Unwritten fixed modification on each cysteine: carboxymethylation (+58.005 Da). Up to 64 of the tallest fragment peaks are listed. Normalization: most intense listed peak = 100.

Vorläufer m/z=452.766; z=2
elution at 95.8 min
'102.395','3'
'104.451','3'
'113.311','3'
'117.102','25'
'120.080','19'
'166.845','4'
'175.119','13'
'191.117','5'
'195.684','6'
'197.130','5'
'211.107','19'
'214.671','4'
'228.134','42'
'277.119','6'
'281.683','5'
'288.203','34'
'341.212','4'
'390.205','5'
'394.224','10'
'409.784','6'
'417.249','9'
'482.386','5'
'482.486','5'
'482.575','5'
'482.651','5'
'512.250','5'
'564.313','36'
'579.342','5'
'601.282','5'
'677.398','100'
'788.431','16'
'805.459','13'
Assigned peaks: 175.119: y1 +R, 288.203: y2 +I, 417.249: y3 +E, 564.313: y4 +F, 677.398: y5 +L, 805.459: y6 +Q, 228.134: b2 +VQ, 788.431: y6-NH3, 394.224: y6-H2O(2+), 211.107: b2-NH3, 277.119: int(FE), 120.080: Imm-F
First choice: VQLFEIR, probability 99%
Modifications: none
Formula: C42H69N11O11
Theoretical neutral mass: 903.5178 Da
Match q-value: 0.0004
Taxon: Mus musculus

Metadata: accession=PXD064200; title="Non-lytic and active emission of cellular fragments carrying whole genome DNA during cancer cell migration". Sampled organism(s): Mus musculus. Protease used: trypsin. Acquisition was done on Orbitrap Fusion.